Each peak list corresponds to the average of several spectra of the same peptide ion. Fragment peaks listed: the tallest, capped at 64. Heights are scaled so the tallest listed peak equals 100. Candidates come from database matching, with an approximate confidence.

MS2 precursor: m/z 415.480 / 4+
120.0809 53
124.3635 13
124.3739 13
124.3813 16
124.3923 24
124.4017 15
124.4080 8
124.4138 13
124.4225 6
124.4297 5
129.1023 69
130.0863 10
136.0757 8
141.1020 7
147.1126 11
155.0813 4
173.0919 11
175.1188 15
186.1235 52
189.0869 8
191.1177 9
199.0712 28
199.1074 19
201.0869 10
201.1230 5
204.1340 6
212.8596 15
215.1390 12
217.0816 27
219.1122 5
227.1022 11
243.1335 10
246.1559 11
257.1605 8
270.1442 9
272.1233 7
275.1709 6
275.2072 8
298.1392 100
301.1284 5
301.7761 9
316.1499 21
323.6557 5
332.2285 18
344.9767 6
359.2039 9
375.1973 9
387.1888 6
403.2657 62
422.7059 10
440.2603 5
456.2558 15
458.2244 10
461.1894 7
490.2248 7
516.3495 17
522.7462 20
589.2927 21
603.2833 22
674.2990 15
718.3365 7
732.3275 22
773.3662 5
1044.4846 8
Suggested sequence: GVHEGH[+57.0215]VAAEVIAGKK, 40%; alternatively GVH[+57.0215]EGHVAAEVIAGKK, 35%; alternatively [+57.0215]-GVHEGHVAAEVIAGKK, 15%; alternatively GVHE[+57.0215]GHVAAEVIAGKK, 5%
Species: Escherichia coli
Peak assignments (best match): 129.1023 -> a2, 403.2657 -> y4, 522.7462 -> b10^2, 332.2285 -> y3, 516.3495 -> y5, 674.2990 -> b6, 147.1126 -> y1, 458.2244 -> b9^2, 130.0863 -> y1-17, 422.7059 -> b8^2, 275.2072 -> y2, 257.1605 -> int(AGK), 1044.4846 -> b10, 272.1233 -> int(AAE), 387.1888 -> b7^2, 773.3662 -> b7

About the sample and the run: Taxon: Escherichia coli. Precursors were fragmented using HCD.